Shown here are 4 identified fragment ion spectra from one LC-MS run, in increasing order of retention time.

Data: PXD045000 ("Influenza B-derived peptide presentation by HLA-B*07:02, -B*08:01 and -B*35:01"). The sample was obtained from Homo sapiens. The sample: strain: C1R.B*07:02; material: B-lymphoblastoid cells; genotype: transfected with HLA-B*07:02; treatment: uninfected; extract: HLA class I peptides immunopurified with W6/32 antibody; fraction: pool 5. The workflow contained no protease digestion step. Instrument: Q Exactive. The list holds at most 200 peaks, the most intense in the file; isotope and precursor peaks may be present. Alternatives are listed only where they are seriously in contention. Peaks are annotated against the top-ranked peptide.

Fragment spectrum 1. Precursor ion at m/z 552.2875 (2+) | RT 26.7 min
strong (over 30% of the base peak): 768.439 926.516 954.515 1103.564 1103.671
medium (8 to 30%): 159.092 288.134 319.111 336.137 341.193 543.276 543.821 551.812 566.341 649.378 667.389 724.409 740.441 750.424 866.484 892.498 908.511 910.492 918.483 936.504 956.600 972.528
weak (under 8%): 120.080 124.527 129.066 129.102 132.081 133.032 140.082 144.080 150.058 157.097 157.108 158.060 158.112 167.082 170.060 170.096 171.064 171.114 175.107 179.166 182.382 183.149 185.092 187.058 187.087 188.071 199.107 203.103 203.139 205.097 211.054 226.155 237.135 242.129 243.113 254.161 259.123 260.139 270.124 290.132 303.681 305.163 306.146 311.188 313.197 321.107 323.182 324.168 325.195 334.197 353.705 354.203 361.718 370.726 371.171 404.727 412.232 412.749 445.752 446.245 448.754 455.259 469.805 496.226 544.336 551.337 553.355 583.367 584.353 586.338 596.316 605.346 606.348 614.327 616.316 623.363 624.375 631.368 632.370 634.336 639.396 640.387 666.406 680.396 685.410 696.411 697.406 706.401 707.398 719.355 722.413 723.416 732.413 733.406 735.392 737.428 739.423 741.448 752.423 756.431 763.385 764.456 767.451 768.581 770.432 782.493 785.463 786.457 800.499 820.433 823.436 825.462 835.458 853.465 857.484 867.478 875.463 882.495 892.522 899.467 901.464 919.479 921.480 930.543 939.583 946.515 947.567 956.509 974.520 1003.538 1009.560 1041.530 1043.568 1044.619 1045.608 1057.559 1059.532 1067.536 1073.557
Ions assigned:
y1: 150.06
y2: 336.14
y6: 763.39
b2: 185.09
b3: 341.19
b5: 566.34
b6: 667.39
b6++: 334.20
b7: 768.44
b8: 954.52
y7-H2O: 901.46
b2-H2O: 167.08
b3-H2O: 323.18
b3-NH3: 324.17
b6-H2O: 649.38
b6-H2O++: 325.20
b7-H2O: 750.42
b8-H2O: 936.50
a2: 157.10
a3: 313.20
a6: 639.40
a7: 740.44
a8: 926.52
precursor-H2O++: 543.28
precursor: 1103.56
internal-PKTTW: 614.33
imm W: 159.09
a7 isotope: 741.45
Sequence: SPRPKTTWM, probability 99%
Backbone bonds with an ion: 6 of 8

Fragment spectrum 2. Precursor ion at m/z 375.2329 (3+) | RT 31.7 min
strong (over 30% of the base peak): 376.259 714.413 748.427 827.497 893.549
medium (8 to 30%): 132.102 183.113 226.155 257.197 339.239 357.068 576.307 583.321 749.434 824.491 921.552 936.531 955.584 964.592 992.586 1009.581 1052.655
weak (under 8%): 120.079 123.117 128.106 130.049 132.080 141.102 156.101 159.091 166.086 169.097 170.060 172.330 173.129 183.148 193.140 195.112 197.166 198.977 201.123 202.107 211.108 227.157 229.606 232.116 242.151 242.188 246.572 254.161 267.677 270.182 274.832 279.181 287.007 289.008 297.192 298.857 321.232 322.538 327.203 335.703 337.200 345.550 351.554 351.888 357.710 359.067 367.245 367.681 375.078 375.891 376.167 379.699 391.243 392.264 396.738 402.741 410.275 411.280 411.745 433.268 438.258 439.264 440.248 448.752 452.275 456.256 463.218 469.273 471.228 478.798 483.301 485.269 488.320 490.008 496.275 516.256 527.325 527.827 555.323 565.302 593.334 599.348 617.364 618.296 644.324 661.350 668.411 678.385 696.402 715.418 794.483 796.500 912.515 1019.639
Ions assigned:
y1: 132.10
y4: 488.32
y5: 617.36
y6: 714.41
y6++: 357.71
y7: 827.50
y8: 955.58
y9: 1052.66
y9+++: 351.55
b2: 169.10
b3: 297.19
b4: 410.28
b7++: 396.74
b9: 992.59
y5-H2O: 599.35
y6-H2O: 696.40
b3-H2O: 279.18
b4-H2O: 392.26
b8-H2O++: 438.26
a2: 141.10
a9: 964.59
internal-PKL: 339.24
internal-PERTV: 583.32
y9+++ isotope: 351.89
b4 isotope: 411.28
y6 isotope: 715.42
Sequence: APKLPERTVL, probability 99%
Backbone bonds with an ion: 8 of 9

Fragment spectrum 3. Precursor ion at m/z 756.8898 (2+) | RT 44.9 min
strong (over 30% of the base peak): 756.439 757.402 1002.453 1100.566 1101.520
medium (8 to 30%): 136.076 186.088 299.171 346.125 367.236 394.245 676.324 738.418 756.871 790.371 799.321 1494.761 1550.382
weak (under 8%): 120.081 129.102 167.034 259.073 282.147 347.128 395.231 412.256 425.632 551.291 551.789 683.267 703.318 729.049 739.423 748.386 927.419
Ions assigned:
y6: 676.32
y7: 790.37
y9: 1002.45
y10: 1101.52
b2: 186.09
b3: 299.17
b4: 412.26
b3-NH3: 282.15
b4-H2O: 394.25
b4-NH3: 395.23
imm Y: 136.08
Sequence: QGLIVPDNPPYDKG, probability 90%
Backbone bonds with an ion: 6 of 13

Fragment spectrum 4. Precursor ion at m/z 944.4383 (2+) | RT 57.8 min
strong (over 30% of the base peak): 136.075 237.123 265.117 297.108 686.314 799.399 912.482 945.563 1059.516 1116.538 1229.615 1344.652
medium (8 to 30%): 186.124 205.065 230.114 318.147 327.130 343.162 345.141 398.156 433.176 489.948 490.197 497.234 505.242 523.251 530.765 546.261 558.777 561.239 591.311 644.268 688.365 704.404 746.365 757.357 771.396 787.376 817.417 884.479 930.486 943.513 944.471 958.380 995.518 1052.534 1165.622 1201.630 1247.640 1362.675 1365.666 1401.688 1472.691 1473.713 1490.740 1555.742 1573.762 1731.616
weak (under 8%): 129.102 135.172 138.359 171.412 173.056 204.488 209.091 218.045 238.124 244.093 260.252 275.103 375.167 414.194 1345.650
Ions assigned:
y2: 297.11
y3: 398.16
y9: 958.38
b7: 817.42
b8: 930.49
b11: 1247.64
b12: 1362.68
b14: 1490.74
b2-H2O: 209.09
b5-H2O: 523.25
b6-H2O: 686.31
b7-H2O: 799.40
b8-H2O: 912.48
b9-H2O: 1059.52
b9-NH3++: 530.77
b10-H2O: 1116.54
b10-H2O++: 558.78
b11-H2O: 1229.62
b12-H2O: 1344.65
b13-H2O: 1401.69
b14-H2O: 1472.69
b14-NH3: 1473.71
b15-H2O: 1573.76
b15-H2O++: 787.38
internal-DG: 173.06
internal-GK: 186.12
internal-M(+15.99)G: 205.07
internal-GAT: 230.11
internal-TY-CO: 237.12
internal-DGA: 244.09
internal-TY: 265.12
internal-IM(+15.99)G: 318.15
internal-GLDG: 343.16
internal-DGAT: 345.14
internal-M(+15.99)GLD: 433.18
internal-PGKEYL: 688.37
imm Y: 136.08
internal-TY-CO isotope: 238.12
b12-H2O isotope: 1345.65
Sequence: EPGKEYLIM(+15.99)GLDGATYD, probability 90%
Backbone bonds with an ion: 6 of 16